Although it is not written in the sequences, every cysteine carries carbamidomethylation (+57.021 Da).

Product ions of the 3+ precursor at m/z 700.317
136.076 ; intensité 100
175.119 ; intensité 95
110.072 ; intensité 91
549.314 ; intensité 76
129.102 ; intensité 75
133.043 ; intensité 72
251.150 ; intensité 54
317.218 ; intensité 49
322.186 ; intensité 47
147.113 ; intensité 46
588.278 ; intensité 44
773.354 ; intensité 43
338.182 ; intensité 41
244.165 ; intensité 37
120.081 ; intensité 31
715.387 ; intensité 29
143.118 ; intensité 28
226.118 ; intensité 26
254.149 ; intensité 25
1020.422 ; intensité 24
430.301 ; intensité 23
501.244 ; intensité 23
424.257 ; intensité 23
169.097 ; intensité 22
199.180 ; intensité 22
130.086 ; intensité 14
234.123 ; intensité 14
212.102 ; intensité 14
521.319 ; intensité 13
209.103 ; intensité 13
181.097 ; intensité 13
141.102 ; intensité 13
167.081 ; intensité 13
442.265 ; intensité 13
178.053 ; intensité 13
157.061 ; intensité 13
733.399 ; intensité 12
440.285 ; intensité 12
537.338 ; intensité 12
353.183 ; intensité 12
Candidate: IHAVGAPSVCSSCGQSYYR (99%)
Formula: C88H135N27O29S2; Backbone bonds with an ion: 10 of 18; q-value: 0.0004; Source protein: Zinc finger protein 787 (ZNF787, Q6DD87); Position in protein: 338-356; Measured neutral mass: 2097.929 Da; Residues whose order the peaks leave open: I1-H2, V4-A6, P7-S8, V9-S11, S12-C13, G14-Q15
Annotation: 175.119 is y1, 338.182 is y2, 501.244 is y3, 588.278 is y4, 773.354 is y6, 1020.422 is y8, 251.150 is b2, 322.186 is b3, 549.314 is b6, 733.399 is b8, 715.387 is b8-H2O, 521.319 is a6, 141.102 is AP-CO internal, 169.097 is AP internal, 209.103 is HA internal, 226.118 is GAP internal, 110.072 is imm H, 133.043 is imm C(cam), 136.076 is imm Y

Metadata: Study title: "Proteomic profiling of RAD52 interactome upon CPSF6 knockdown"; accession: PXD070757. The sample was prepared from Homo sapiens. Cleavage enzyme: trypsin. Run on Q Exactive, fragmented with HCD.